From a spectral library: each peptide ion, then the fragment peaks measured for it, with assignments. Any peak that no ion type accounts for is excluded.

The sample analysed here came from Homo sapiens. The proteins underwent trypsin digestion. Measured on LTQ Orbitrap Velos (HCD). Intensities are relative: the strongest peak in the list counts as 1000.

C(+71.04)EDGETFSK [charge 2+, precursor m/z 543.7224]
101.107|80 = immonium K
102.055|134 = immonium E
120.080|332 = immonium F
129.102|786 = y_1-H2O
130.086|225 = y_1-NH3
147.059|1000 = a_1
147.113|326 = y_1
216.134|156 = y_2-H2O
234.144|740 = y_2
270.109|87 = internal-GET-H2O
276.101|662 = a_2
288.119|120 = internal-GET
302.098|287 = internal-EDG
304.095|124 = b_2
381.213|484 = y_3
403.144|172 = internal-DGET
482.260|410 = y_4
668.324|352 = y_6
765.338|61 = y_7-H2O
783.350|513 = y_7
894.382|91 = y_8-H2O
912.393|144 = y_8
Certainty: 0.90

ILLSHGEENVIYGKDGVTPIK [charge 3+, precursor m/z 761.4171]
110.071|319 = immonium H
129.102|1000 = y_1-H2O
130.086|374 = y_1-NH3
136.075|482 = immonium Y
147.112|754 = y_1
183.148|271 = internal-PI-CO
186.123|275 = internal-GK
195.086|75 = internal-HG
197.103|80 = internal-SH-CO
199.180|767 = a_2
201.123|84 = internal-LS
211.143|189 = internal-PI
225.098|189 = internal-SH
227.175|786 = b_2
260.195|132 = y_2
340.257|65 = b_3
349.185|91 = internal-YGK
357.249|801 = y_3
373.171|82 = internal-DGVT
429.256|70 = y_8(2+)
458.295|297 = y_4
497.253|155 = b_9(2+)
536.357|81 = a_5
539.298|147 = y_10(2+)
546.790|69 = b_10(2+)
564.346|77 = b_5
595.840|77 = y_11(2+)
614.383|384 = y_6
729.414|617 = y_7
750.408|127 = b_7
857.509|66 = y_8
879.453|199 = b_8
914.535|484 = y_9
993.497|747 = b_9
1077.602|68 = y_10
1092.563|64 = b_10
1190.669|84 = y_11
1205.652|147 = b_11
Certainty: 0.99

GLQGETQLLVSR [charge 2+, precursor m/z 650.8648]
101.071|740 = immonium Q
102.054|83 = immonium E
143.118|1000 = a_2
158.092|48 = y_1-NH3
171.112|277 = b_2
175.118|323 = y_1
186.086|90 = internal-QG
230.112|101 = internal-TQ
242.148|69 = internal-LQ
245.126|158 = y_2-NH3
262.150|342 = y_2
297.117|60 = internal-QGE-H2O
299.169|90 = b_3
315.129|76 = internal-QGE
343.196|91 = internal-TQL
356.193|53 = b_4
361.218|329 = y_3
474.303|325 = y_4
556.805|259 = y_10-H2O(2+)
587.387|324 = y_5
698.419|59 = y_6-NH3
715.445|241 = y_6
816.493|670 = y_7
927.524|41 = y_8-H2O
945.534|251 = y_8
984.544|91 = y_9-H2O
985.528|40 = y_9-NH3
1002.557|727 = y_9
Certainty: 0.99